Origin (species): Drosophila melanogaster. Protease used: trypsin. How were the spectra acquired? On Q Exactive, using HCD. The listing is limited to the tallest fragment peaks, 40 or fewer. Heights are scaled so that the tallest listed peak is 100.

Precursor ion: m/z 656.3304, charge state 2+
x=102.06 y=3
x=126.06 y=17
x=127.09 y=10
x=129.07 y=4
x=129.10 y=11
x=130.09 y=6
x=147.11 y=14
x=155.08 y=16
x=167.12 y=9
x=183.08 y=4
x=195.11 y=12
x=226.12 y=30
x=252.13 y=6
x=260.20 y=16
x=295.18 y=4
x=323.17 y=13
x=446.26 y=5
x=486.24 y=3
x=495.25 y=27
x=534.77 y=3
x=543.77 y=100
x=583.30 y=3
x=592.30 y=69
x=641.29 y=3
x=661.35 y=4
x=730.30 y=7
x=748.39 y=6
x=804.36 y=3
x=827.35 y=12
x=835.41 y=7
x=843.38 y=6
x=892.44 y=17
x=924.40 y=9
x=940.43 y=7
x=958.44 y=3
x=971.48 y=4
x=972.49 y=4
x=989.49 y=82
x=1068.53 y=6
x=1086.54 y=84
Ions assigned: 102.06 immonium E; 127.09 internal GP-CO; 129.07 b2; 129.10 y1-H2O; 130.09 y1-NH3; 147.11 y1; 155.08 internal GP; 167.12 internal PP-CO; 195.11 internal PP; 226.12 b3; 252.13 internal GPP; 260.20 y2; 295.18 a4; 323.17 b4; 446.26 y4; 486.24 y10-H2O²⁺; 495.25 y10²⁺; 534.77 y11-H2O²⁺; 543.77 y11²⁺; 583.30 y12-H2O²⁺; 592.30 y12²⁺; 661.35 y6; 748.39 y7; 835.41 y8; 892.44 y9; 971.48 y10-H2O; 972.49 y10-H2O iso1; 989.49 y10; 1068.53 y11-H2O; 1086.54 y11
Assignment: AGPPPGSSSQGEIK
Reliability: 99%
Chemical formula: C55H90N16O21 | Calculated mass: 1310.6466 Da | Share of listed intensity explained: 89% | Bonds covered: 10 of 13 | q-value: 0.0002 | Species: Drosophila melanogaster | Residues the ladder does not order: A1-G2, S9-Q10, G11-E12